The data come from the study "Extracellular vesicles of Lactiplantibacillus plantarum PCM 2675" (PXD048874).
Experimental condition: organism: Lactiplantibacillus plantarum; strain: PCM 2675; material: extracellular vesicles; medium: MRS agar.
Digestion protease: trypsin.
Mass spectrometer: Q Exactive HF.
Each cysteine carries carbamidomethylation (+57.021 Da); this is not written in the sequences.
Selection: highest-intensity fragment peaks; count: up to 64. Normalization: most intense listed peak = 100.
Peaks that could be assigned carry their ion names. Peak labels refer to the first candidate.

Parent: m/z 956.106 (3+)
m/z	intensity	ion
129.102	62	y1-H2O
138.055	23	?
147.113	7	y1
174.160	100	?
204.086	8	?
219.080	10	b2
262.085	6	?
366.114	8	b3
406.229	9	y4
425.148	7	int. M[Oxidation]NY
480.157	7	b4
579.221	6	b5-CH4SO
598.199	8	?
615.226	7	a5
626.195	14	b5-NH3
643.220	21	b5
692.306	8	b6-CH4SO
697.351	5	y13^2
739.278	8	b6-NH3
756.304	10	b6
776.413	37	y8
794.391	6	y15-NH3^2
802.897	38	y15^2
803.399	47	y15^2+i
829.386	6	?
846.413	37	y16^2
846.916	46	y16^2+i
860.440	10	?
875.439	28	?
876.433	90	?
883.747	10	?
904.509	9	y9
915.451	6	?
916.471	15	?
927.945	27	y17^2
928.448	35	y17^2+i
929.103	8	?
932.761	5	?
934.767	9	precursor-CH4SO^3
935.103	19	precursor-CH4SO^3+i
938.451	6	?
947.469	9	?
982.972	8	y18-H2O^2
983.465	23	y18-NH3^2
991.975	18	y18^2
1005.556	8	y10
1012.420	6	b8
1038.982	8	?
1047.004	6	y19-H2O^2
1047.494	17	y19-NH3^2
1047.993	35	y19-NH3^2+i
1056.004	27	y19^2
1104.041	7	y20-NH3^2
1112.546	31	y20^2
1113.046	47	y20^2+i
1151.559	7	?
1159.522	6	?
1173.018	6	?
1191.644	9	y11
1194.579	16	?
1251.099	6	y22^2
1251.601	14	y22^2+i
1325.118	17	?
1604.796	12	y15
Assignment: AM[Oxidation]M[Oxidation]NYLQQYSPNSDWTKPSSVGTTK
Probability correct: 0.99
Could also be: none close
Explained intensity: 66%
Precursor neutral mass: 2865.296 Da
Residues the ladder does not order: A1-M2, P11-N12, S13-D14, P18-V21, G22-T24